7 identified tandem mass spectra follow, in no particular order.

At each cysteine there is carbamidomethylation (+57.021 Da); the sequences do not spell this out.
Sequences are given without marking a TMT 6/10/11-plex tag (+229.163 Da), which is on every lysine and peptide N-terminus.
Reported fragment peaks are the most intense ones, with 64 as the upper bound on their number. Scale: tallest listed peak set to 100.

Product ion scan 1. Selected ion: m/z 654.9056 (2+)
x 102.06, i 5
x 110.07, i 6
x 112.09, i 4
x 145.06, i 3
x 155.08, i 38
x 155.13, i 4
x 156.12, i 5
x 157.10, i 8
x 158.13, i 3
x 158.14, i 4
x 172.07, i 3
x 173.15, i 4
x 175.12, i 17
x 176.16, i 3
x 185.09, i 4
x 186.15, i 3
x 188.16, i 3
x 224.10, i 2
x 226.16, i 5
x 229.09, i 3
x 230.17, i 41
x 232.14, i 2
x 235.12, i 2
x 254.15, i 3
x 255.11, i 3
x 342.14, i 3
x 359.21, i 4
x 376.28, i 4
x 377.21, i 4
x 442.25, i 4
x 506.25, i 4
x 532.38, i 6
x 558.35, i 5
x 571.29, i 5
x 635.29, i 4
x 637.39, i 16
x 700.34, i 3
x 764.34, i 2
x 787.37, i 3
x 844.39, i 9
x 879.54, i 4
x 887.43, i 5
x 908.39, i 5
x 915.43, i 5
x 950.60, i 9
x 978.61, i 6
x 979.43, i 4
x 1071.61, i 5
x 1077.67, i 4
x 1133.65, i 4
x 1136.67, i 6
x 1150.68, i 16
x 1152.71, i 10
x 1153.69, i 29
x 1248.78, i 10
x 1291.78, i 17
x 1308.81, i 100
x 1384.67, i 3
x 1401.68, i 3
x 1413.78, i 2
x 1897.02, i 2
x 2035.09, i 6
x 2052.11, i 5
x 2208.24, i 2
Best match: EYKVVGR
ID confidence: high
Close rivals: nothing close
Annotation: imm. E = 102.06 | imm. R-NH3 = 112.09 | y1 = 175.12 | cleaved tag = 230.17 | y2 = 232.14 | b1 = 359.21 | b3 = 879.54 | y6 = 950.60 | b4 = 978.61 | b5 = 1077.67 | prec = 1308.81

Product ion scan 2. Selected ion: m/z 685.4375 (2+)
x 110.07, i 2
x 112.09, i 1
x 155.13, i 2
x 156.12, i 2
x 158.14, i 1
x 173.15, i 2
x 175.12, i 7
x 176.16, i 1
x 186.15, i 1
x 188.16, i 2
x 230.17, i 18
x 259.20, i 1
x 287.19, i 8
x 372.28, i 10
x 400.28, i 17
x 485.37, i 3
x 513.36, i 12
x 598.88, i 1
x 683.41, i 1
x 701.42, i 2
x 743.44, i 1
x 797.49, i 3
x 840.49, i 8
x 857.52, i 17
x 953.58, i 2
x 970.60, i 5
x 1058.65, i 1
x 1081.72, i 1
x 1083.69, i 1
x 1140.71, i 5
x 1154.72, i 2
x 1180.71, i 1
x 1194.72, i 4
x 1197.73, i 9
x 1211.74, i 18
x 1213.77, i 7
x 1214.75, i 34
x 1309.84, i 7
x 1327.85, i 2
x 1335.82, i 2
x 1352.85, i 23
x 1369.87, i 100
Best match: GIIPNKNR
ID confidence: very high
Close rivals: nothing close
Annotation: imm. R-NH3 = 112.09 | y1 = 175.12 | cleaved tag = 230.17 | a1 = 259.20 | b1 = 287.19 | a2 = 372.28 | b2 = 400.28 | a3 = 485.37 | b3 = 513.36 | int PNKN = 683.41 | y4-NH3 = 743.44 | y5-NH3 = 840.49 | y5 = 857.52 | y6-NH3 = 953.58 | y6 = 970.60 | b6 = 1081.72 | y7 = 1083.69 | prec = 1369.87

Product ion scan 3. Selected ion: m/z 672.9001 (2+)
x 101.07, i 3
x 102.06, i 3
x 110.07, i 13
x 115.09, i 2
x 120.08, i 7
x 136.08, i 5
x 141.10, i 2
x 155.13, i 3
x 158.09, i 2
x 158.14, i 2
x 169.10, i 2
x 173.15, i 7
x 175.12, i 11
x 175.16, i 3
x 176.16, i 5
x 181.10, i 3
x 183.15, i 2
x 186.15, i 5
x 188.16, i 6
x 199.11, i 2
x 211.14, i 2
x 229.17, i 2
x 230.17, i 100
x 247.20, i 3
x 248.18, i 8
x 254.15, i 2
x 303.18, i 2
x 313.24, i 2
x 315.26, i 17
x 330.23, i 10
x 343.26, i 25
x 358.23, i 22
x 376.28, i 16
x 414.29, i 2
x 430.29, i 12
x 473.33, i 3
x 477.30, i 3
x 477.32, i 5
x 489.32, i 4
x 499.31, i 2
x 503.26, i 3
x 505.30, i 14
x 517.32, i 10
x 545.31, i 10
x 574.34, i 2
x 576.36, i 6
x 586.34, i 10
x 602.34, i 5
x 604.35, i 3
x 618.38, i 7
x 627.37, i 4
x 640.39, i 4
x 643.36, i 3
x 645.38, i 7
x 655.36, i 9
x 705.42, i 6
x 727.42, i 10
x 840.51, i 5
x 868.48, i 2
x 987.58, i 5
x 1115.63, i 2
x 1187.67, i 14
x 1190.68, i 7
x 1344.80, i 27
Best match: QFISYTK
ID confidence: very high
Close rivals: nothing close
Annotation: imm. Q = 101.07 | imm. F = 120.08 | imm. Y = 136.08 | cleaved tag = 230.17 | a1 = 330.23 | b1 = 358.23 | y1 = 376.28 | a2 = 477.30 | y2 = 477.32 | b2 = 505.30 | b3 = 618.38 | y3 = 640.39 | b4 = 705.42 | y4 = 727.42 | y5 = 840.51 | b5 = 868.48 | y6 = 987.58 | prec = 1344.80

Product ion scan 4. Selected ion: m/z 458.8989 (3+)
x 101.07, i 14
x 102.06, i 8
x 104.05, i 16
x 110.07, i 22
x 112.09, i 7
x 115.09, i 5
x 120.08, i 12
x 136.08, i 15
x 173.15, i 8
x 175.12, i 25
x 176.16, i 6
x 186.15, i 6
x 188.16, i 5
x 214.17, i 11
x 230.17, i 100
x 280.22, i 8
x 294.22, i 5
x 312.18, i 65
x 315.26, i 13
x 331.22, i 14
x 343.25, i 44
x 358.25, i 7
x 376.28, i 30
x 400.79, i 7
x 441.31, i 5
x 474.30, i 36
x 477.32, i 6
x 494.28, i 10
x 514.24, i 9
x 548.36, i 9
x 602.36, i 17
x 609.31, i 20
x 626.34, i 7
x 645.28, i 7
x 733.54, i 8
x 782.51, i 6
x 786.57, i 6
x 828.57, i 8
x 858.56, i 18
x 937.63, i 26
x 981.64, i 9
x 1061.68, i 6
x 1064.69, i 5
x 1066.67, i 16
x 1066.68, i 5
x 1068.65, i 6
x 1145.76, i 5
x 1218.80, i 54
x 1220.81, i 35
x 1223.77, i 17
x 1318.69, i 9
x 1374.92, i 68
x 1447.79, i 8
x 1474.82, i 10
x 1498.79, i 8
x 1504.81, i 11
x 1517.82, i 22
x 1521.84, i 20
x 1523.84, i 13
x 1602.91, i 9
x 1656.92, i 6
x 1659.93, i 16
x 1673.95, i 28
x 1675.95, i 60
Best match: IMQQMSDHR
ID confidence: very high
Close rivals: nothing close
Annotation: imm. Q = 101.07 | imm. M = 104.05 | imm. H = 110.07 | imm. R-NH3 = 112.09 | y1 = 175.12 | cleaved tag = 230.17 | y2 = 312.18 | a1 = 315.26 | b1 = 343.25 | b2 = 474.30 | y4 = 514.24 | b3 = 602.36 | y5 = 645.28

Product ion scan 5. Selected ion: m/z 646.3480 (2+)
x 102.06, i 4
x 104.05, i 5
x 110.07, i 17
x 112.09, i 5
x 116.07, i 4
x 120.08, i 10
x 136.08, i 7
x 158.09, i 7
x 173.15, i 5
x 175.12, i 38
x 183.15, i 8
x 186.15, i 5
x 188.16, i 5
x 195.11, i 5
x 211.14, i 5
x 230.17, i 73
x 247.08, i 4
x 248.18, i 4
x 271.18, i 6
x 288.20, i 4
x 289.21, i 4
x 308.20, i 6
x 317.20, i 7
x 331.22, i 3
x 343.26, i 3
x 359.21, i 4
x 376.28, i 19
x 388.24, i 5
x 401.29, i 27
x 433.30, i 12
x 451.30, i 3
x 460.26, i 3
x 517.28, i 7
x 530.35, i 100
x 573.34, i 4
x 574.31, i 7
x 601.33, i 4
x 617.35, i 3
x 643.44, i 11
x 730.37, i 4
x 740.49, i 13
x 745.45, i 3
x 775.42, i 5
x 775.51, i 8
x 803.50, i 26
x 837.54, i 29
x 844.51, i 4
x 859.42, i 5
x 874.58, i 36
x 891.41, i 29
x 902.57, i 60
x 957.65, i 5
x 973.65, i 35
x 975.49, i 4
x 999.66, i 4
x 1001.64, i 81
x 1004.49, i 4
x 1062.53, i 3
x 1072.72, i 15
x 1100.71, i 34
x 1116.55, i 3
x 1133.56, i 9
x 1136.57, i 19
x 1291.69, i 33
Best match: SAEGAMDLLR
ID confidence: very high
Close rivals: nothing close
Annotation: imm. E = 102.06 | imm. M = 104.05 | imm. R-NH3 = 112.09 | y1-NH3 = 158.09 | y1 = 175.12 | cleaved tag = 230.17 | y2-NH3 = 271.18 | y2 = 288.20 | a1 = 289.21 | b1 = 317.20 | b2 = 388.24 | y3 = 401.29 | b3 = 517.28 | b4 = 574.31 | y7 = 775.42 | b7 = 891.41 | y9 = 975.49 | b8 = 1004.49 | prec = 1291.69

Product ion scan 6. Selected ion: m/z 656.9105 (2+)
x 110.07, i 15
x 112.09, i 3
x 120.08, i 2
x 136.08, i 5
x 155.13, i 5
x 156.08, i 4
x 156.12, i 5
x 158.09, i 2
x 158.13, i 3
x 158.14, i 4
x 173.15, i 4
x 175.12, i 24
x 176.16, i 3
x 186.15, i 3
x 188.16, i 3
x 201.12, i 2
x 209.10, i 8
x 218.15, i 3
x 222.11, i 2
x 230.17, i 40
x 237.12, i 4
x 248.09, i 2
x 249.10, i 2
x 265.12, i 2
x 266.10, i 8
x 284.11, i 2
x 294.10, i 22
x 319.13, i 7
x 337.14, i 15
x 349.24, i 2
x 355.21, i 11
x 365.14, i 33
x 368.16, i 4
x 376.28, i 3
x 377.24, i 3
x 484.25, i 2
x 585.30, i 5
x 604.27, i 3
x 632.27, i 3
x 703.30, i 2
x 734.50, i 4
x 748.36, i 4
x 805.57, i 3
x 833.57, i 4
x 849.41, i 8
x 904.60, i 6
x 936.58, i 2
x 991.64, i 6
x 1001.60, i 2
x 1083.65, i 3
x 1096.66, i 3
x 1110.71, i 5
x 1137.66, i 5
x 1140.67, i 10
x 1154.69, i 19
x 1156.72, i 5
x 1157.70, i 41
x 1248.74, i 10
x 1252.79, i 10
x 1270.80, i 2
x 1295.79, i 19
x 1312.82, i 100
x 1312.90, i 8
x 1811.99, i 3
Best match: FKVASFR
ID confidence: high
Close rivals: nothing close
Annotation: imm. R-NH3 = 112.09 | imm. F = 120.08 | y1-NH3 = 158.09 | y1 = 175.12 | cleaved tag = 230.17 | a1 = 349.24 | b1 = 377.24 | b2 = 734.50 | a3 = 805.57 | b3 = 833.57 | b4 = 904.60 | y6 = 936.58 | b5 = 991.64 | prec = 1312.82

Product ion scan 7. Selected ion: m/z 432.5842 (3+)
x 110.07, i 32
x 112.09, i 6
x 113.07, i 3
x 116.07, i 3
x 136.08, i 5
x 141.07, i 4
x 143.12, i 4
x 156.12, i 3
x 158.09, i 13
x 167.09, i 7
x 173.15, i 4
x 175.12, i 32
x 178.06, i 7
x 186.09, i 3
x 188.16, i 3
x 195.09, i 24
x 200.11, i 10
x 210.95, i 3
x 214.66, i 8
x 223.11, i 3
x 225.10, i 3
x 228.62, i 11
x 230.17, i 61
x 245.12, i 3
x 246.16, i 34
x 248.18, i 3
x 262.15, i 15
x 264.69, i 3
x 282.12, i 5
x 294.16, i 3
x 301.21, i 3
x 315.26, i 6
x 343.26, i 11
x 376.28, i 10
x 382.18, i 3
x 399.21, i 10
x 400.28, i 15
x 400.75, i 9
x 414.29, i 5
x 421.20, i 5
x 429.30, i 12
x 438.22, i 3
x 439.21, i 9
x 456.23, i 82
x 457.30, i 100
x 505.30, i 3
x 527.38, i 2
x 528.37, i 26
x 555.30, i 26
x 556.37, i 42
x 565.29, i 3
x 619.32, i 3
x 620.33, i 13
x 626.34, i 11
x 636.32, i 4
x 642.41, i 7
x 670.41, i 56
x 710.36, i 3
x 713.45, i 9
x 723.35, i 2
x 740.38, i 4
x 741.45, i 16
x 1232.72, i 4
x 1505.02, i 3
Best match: LGGVNAVGHSR
ID confidence: very high
Close rivals: nothing close
Annotation: imm. H = 110.07 | imm. R-NH3 = 112.09 | y1-NH3 = 158.09 | int GH-CO = 167.09 | y1 = 175.12 | int NA = 186.09 | int GH = 195.09 | y3 2+ = 200.11 | int HS = 225.10 | y4 2+ = 228.62 | cleaved tag = 230.17 | y2-NH3 = 245.12 | y2 = 262.15 | int GHS = 282.12 | int VGH = 294.16 | a1 = 315.26 | b1 = 343.26 | y3-NH3 = 382.18 | y3 = 399.21 | b2 = 400.28 | a3 = 429.30 | y4-H2O = 438.22 | y4-NH3 = 439.21 | y4 = 456.23 | b3 = 457.30 | a4 = 528.37 | y5 = 555.30 | b4 = 556.37 | y6 = 626.34 | a5 = 642.41 | b5 = 670.41 | a6 = 713.45 | y7-NH3 = 723.35 | y7 = 740.38 | b6 = 741.45

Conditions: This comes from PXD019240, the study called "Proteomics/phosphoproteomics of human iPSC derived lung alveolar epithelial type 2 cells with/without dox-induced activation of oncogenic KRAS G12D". The sample under study is from Homo sapiens. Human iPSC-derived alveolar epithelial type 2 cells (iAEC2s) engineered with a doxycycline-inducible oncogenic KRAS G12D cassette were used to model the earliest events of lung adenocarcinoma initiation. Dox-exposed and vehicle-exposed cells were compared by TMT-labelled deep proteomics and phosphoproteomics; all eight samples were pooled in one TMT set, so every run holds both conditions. Digest: trypsin. Acquisition instrument: Q Exactive HF-X. The software merged each recognised isotope cluster into one peak at charge 1.